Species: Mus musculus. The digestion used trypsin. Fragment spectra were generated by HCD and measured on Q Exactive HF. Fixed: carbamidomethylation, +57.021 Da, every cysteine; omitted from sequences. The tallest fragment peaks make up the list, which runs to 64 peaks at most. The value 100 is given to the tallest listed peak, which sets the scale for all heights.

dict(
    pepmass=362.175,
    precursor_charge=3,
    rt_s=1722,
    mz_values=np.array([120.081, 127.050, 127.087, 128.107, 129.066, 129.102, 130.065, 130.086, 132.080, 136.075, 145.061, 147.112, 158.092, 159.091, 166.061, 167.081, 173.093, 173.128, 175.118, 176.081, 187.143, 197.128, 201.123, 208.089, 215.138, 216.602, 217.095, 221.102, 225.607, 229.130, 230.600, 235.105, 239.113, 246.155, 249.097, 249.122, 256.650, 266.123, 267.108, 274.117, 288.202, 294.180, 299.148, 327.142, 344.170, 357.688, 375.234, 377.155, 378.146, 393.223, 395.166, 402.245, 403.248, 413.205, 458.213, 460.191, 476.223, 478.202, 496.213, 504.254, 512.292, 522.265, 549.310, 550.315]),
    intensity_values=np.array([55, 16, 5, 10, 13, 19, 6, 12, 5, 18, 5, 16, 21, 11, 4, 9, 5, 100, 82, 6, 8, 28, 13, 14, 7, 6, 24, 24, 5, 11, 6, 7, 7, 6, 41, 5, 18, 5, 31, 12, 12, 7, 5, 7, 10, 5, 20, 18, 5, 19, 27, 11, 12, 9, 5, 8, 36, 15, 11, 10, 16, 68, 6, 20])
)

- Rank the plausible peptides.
  EHQTLDWR, 98%

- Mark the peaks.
  y1-NH3 = 158.092 | W immonium = 159.091 | y1 = 175.118 | a2 = 239.113 | b2-H2O = 249.097 | b2 = 267.108 | y2-NH3 = 344.170 | b3-H2O = 377.155 | b3 = 395.166 | y3-H2O = 458.213 | y3 = 476.223 | b4-H2O = 478.202 | b4 = 496.213

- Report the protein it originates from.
  Programmed cell death protein 2 (Pdcd2, P46718), residues 157 to 164 (shared; other genes: 1).

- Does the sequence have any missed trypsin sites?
  There are none.

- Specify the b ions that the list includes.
  b2, b3 and b4.

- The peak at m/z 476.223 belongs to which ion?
  That peak, m/z 476.223, is y3: the last 3 residues (DWR), charge 1+.